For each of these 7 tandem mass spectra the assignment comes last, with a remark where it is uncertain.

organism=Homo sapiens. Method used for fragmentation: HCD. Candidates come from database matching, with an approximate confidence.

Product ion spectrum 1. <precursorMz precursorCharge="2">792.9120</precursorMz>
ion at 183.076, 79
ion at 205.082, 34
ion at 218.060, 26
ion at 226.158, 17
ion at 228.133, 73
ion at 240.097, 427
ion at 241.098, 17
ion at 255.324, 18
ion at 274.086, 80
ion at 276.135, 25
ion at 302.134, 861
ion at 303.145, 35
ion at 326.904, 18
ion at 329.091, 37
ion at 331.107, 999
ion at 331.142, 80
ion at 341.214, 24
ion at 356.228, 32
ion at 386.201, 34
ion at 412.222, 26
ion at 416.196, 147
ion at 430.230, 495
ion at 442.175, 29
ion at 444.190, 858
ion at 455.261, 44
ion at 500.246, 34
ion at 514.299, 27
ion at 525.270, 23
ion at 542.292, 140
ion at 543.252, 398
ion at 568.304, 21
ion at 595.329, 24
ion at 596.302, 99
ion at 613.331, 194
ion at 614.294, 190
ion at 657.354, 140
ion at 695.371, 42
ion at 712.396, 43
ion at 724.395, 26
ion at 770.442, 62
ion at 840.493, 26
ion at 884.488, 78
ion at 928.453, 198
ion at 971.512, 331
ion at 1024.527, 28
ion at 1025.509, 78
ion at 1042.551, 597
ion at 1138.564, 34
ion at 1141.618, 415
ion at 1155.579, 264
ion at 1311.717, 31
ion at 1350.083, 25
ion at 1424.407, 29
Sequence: [+42.0106]-AC[+57.0215]GLVASNLNLKPGE
How sure: 99%
Modifications: acetylation on the N-terminus and carbamidomethylation on C2
Theoretical neutral mass: 1583.7977 Da
Explained peaks: 205.082 [y2] | 218.060 [C[+57.0215]G internal] | 228.133 [NL internal] | 274.086 [b2] | 302.134 [y3] | 331.107 [b3] | 331.142 [C[+57.0215]GL internal] | 356.228 [NLK internal] | 386.201 [ASNL internal] | 412.222 [y4-H2O] | 416.196 [a4] | 430.230 [y4] | 444.190 [b4] | 455.261 [NLNL internal] | 543.252 [b5] | 614.294 [b6] | 657.354 [y6] | 770.442 [y7] | 884.488 [y8] | 928.453 [b9] | 971.512 [y9] | 1042.551 [y10] | 1138.564 [b11-NH3] | 1141.618 [y11] | 1155.579 [b11] | 1311.717 [y13]

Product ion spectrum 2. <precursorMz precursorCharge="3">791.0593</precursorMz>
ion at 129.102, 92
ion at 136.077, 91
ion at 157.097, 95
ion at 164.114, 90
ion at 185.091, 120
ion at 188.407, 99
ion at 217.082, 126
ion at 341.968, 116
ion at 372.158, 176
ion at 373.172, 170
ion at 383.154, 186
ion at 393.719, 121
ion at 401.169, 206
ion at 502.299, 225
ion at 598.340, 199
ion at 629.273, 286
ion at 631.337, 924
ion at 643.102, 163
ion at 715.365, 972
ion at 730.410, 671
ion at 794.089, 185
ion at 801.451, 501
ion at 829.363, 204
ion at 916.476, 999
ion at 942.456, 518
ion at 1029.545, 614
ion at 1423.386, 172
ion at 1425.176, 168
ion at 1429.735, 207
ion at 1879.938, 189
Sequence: VSQEEAQGLPSSELDAVENQLK
How sure: 90%
Modifications: none
Theoretical neutral mass: 2370.1551 Da
Explained peaks: 129.102 [y1-H2O] | 157.097 [PS-CO internal] | 185.091 [PS internal] | 217.082 [SE internal] | 401.169 [PSSE internal] | 502.299 [y4] | 631.337 [y5] | 715.365 [y13++] | 730.410 [y6] | 801.451 [y7] | 829.363 [b8] | 916.476 [y8] | 942.456 [b9] | 1029.545 [y9] | 1429.735 [y13]

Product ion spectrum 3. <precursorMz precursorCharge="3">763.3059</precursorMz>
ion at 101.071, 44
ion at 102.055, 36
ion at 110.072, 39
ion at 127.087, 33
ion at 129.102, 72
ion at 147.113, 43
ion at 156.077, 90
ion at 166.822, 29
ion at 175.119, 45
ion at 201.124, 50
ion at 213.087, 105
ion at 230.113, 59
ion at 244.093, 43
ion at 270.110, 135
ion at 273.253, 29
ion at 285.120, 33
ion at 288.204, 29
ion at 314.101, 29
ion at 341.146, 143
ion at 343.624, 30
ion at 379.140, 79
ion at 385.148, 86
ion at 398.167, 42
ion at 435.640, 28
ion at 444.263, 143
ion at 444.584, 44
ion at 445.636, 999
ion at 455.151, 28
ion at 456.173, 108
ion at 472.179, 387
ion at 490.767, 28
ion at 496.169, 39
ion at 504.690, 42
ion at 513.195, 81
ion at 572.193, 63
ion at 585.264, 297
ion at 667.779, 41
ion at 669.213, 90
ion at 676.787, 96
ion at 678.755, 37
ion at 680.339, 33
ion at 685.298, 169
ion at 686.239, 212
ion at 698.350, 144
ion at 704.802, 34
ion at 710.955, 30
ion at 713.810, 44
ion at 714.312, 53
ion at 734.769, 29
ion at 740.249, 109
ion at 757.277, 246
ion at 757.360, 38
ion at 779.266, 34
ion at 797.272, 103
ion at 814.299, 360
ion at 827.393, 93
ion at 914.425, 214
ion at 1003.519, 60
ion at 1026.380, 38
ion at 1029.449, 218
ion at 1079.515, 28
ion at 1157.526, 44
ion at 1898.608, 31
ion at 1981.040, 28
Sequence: [+42.0106]-M[+15.9949]NSDNGNAGPDQDSELLSDNH
How sure: 99%
Modifications: acetylation on the N-terminus and oxidation on M1
Theoretical neutral mass: 2286.8931 Da
Explained peaks: 101.071 [imm(Q)] | 102.055 [imm(E)] | 110.072 [imm(H)] | 156.077 [y1] | 270.110 [GPD internal] | 341.146 [PDQ internal] | 385.148 [y3] | 398.167 [GPDQ internal] | 455.151 [y4-NH3] | 456.173 [PDQD internal] | 472.179 [y4] | 585.264 [y5] | 676.787 [y12-NH3++] | 680.339 [y6-H2O] | 685.298 [y12++] | 698.350 [y6] | 704.802 [y13-H2O++] | 713.810 [y13++] | 714.312 [y13++ isotope] | 827.393 [y7] | 914.425 [y8] | 1029.449 [y9]

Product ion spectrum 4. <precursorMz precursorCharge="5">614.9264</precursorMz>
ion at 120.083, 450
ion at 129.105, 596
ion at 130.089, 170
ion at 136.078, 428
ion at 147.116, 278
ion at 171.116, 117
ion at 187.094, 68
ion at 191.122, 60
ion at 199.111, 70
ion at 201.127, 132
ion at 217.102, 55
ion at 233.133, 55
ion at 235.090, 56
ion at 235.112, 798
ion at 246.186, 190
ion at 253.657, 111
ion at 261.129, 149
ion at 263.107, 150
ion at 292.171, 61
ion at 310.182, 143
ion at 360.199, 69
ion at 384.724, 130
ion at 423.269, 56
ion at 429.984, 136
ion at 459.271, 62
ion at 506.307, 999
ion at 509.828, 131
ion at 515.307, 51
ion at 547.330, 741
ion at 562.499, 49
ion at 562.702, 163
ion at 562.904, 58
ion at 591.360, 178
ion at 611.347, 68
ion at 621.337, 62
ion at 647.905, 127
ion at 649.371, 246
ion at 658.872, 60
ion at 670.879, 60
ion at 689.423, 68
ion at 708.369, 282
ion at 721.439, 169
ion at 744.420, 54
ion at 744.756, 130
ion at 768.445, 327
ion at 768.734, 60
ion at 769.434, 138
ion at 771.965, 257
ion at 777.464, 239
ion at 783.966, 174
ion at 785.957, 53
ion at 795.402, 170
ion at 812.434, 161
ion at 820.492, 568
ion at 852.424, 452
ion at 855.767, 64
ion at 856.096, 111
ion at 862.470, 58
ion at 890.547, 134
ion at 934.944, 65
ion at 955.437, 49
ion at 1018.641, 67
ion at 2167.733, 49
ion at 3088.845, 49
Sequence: GRMTLTVIKC[+57.0215]RNLKAM[+15.9949]DITGSSDPYVK
How sure: 70%
Other possibilities: GRM[+15.9949]TLTVIKC[+57.0215]RNLKAMDITGSSDPYVK, probability 20%
Explained peaks (top candidate): 129.105 [y1-H2O] | 130.089 [y1-NH3] | 136.078 [imm(Y)] | 147.116 [y1] | 246.186 [y2] | 253.657 [y4++] | 360.199 [PYV internal] | 506.307 [y4] | 621.337 [y5] | 708.369 [y6] | 795.402 [y7] | 852.424 [y8]

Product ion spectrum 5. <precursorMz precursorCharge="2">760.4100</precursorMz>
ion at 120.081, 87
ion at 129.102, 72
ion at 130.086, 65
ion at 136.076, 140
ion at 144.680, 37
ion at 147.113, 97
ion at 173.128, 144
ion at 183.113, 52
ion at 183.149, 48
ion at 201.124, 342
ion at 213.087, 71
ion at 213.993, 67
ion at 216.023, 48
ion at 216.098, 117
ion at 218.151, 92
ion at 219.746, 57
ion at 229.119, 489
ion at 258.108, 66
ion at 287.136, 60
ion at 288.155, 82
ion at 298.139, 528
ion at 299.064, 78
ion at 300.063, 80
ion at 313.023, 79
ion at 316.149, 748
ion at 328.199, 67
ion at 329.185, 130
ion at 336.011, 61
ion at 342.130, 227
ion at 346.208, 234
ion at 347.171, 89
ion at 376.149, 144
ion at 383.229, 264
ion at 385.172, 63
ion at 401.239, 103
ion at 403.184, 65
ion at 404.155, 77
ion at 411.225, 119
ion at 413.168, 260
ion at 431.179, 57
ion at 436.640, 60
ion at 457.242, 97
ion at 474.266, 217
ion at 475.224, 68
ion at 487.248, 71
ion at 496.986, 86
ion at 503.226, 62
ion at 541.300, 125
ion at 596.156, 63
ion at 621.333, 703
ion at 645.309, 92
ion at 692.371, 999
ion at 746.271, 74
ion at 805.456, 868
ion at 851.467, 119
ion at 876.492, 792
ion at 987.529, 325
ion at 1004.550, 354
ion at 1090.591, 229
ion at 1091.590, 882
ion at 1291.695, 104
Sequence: LDSLSQAIAFQQAK
How sure: 99%
Modifications: none
Theoretical neutral mass: 1518.8042 Da
Explained peaks: 120.081 [imm(F)] | 129.102 [y1-H2O] | 130.086 [y1-NH3] | 147.113 [y1] | 201.124 [a2] | 216.098 [SQ internal] | 218.151 [y2] | 229.119 [b2] | 287.136 [SQA internal] | 288.155 [a3] | 298.139 [b3-H2O] | 316.149 [b3] | 328.199 [y3-H2O] | 329.185 [y3-NH3] | 346.208 [y3] | 347.171 [AFQ internal] | 403.184 [DSLS internal] | 411.225 [b4-H2O] | 457.242 [y4-NH3] | 474.266 [y4] | 621.333 [y5] | 692.371 [y6] | 805.456 [y7] | 876.492 [y8] | 987.529 [y9-NH3] | 1004.550 [y9] | 1091.590 [y10] | 1291.695 [y12]

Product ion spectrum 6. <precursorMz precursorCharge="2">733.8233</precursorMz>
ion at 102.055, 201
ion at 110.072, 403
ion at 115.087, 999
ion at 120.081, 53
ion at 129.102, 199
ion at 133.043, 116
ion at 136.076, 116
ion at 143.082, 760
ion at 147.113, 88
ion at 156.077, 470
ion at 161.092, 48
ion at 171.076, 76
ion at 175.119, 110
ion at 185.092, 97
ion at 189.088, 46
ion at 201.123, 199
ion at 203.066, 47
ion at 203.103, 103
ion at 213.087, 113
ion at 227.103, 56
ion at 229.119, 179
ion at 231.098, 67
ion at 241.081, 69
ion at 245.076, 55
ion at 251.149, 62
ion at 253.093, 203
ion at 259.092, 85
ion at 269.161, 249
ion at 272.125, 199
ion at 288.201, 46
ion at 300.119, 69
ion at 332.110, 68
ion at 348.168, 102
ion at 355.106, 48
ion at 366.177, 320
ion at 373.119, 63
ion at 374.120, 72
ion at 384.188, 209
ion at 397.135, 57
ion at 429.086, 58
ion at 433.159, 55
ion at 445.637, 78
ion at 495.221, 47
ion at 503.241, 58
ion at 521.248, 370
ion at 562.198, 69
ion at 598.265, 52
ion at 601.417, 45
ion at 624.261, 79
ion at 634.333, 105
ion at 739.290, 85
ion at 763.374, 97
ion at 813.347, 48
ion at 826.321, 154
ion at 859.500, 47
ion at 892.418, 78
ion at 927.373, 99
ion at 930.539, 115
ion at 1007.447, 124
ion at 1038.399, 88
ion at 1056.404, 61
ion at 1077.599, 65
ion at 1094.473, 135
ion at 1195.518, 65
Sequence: [+43.0058]-VETSDEEIHDLH
How sure: 99%
Modifications: carbamylation on the N-terminus
Theoretical neutral mass: 1465.6321 Da
Explained peaks: 102.055 [imm(E)] | 110.072 [imm(H)] | 115.087 [a1] | 143.082 [b1] | 156.077 [y1] | 161.092 [TS-CO internal] | 171.076 [TS-H2O internal] | 189.088 [TS internal] | 201.123 [DL-CO internal] | 203.066 [SD internal] | 203.103 [ET-CO internal] | 213.087 [ET-H2O internal] | 229.119 [DL internal] | 231.098 [ET internal] | 241.081 [EE-H2O internal] | 245.076 [DE internal] | 251.149 [y2-H2O] | 253.093 [HD internal] | 259.092 [EE internal] | 269.161 [y2] | 272.125 [b2] | 332.110 [SDE internal] | 366.177 [y3-H2O] | 374.120 [DEE internal] | 384.188 [y3] | 433.159 [ETSD internal] | 495.221 [y8-H2O++] | 503.241 [y4-H2O] | 521.248 [y4] | 598.265 [y10++] | 634.333 [y5] | 763.374 [y6] | 892.418 [y7] | 1007.447 [y8] | 1094.473 [y9] | 1195.518 [y10]

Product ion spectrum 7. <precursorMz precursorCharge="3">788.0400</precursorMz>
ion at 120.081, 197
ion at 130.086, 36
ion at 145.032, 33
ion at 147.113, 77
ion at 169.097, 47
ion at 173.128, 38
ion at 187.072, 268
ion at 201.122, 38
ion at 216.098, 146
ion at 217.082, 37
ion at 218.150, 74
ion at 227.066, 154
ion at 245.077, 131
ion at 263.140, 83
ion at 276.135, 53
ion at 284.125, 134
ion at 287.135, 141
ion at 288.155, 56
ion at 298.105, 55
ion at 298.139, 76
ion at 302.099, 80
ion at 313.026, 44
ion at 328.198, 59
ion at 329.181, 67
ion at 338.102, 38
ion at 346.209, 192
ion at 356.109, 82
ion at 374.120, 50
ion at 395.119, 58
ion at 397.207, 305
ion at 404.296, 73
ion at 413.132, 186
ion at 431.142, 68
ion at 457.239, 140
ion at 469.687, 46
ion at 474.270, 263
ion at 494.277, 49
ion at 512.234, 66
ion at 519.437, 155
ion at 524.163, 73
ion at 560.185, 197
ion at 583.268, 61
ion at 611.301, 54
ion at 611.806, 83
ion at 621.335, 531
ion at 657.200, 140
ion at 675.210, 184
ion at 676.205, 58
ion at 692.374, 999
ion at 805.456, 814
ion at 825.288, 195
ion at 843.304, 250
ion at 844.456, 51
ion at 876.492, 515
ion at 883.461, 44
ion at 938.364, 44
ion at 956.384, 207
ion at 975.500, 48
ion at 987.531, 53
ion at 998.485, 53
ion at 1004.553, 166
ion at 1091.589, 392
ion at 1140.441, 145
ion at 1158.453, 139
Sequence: EDEGEDPALDSLSQAIAFQQAK
How sure: 99%
Modifications: none
Theoretical neutral mass: 2361.0972 Da
Explained peaks: 120.081 [imm(F)] | 130.086 [y1-NH3] | 147.113 [y1] | 169.097 [PA internal] | 187.072 [EG internal] | 201.122 [y2-NH3] | 216.098 [SQ internal] | 217.082 [a2] | 218.150 [y2] | 227.066 [b2-H2O] | 245.077 [b2] | 276.135 [FQ internal] | 284.125 [DPA internal] | 287.135 [SQA internal] | 288.155 [SLS internal] | 302.099 [DEG internal] | 328.198 [y3-H2O] | 329.181 [y3-NH3] | 346.209 [y3] | 356.109 [b3-H2O] | 374.120 [b3] | 397.207 [DPAL internal] | 413.132 [b4-H2O] | 431.142 [b4] | 457.239 [y4-NH3] | 474.270 [y4] | 560.185 [b5] | 621.335 [y5] | 657.200 [b6-H2O] | 675.210 [b6] | 692.374 [y6] | 805.456 [y7] | 825.288 [b8-H2O] | 843.304 [b8] | 844.456 [y16++] | 876.492 [y8] | 938.364 [b9-H2O] | 956.384 [b9] | 987.531 [y9-NH3] | 1004.553 [y9] | 1091.589 [y10] | 1140.441 [b11-H2O] | 1158.453 [b11]